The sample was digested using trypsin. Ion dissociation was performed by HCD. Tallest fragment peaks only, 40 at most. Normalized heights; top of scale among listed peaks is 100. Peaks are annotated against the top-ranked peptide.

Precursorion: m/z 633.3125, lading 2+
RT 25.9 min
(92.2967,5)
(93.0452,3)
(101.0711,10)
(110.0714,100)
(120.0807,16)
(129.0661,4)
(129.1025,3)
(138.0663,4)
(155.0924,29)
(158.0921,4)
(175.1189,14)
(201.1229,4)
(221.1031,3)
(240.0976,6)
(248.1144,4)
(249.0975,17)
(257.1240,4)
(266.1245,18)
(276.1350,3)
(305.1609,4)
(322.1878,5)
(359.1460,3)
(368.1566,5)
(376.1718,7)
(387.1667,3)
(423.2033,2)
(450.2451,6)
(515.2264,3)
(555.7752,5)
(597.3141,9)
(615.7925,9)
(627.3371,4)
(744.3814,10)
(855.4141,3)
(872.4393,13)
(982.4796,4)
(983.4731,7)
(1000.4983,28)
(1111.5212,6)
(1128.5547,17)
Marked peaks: 175.1189 y1 +R | 322.1878 y2 +F | 450.2451 y3 +Q | 597.3141 y4 +F | 744.3814 y5 +F | 872.4393 y6 +Q | 1000.4983 y7 +Q | 1128.5547 y8 +Q | 266.1245 b2 +HQ | 158.0921 y1-NH3 | 305.1609 y2-NH3 | 855.4141 y6-NH3 | 983.4731 y7-NH3 | 1111.5212 y8-NH3 | 248.1144 b2-H2O | 249.0975 b2-NH3 | 376.1718 b3-H2O | 257.1240 QQ internal | 276.1350 QF internal | 423.2033 QFF internal | 101.0711 immonium Q | 110.0714 immonium H | 120.0807 immonium F
Peptide: HQQQFFQFR, probability 0.99
Elemental formula: C59H80N18O14
Mass error: +0.2 ppm
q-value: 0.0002
Measured neutral mass: 1264.610 Da
Order not shown by the fragments: none